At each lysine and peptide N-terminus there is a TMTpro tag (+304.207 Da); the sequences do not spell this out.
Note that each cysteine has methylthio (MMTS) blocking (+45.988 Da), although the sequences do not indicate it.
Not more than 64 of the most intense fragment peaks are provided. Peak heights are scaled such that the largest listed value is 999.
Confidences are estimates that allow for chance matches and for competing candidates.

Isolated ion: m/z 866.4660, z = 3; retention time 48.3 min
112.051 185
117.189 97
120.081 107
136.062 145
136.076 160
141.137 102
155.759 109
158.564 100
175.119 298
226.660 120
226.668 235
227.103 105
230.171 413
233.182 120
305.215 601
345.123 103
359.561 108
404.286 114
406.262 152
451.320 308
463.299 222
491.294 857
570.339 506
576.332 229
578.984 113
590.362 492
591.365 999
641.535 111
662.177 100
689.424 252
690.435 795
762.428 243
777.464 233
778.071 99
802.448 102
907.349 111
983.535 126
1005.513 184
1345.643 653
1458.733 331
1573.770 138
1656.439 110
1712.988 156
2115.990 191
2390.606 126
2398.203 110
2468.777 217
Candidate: TWKDIPNENEAQFQIR - 90%
Calculated monoisotopic mass: 2596.3895 Da; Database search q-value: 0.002; Taxon: Homo sapiens; Peptide ends: one end was not made by the enzyme; Residues whose order the peaks leave open: W2-K3, P6-E8, N9-E10, A11-I15
Fragment annotation:
112.051 185 none
117.189 97 none
120.081 107 immonium F
136.062 145 none
136.076 160 none
141.137 102 none
155.759 109 none
158.564 100 none
175.119 298 y1
226.660 120 none
226.668 235 none
227.103 105 none
230.171 413 none
233.182 120 none
305.215 601 whole tag
345.123 103 none
359.561 108 none
404.286 114 none
406.262 152 b1
451.320 308 none
463.299 222 none
491.294 857 none
570.339 506 b4²⁺
576.332 229 none
578.984 113 none
590.362 492 none
591.365 999 none
641.535 111 none
662.177 100 none
689.424 252 none
690.435 795 none
762.428 243 y6
777.464 233 none
778.071 99 none
802.448 102 none
907.349 111 none
983.535 126 none
1005.513 184 y8
1345.643 653 y11
1458.733 331 y12
1573.770 138 y13
1656.439 110 none
1712.988 156 none
2115.990 191 none
2390.606 126 none
2398.203 110 none
2468.777 217 none

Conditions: Sample origin: Homo sapiens. Enzyme: trypsin. Note that the data were acquired on Orbitrap Exploris 480 with HCD fragmentation.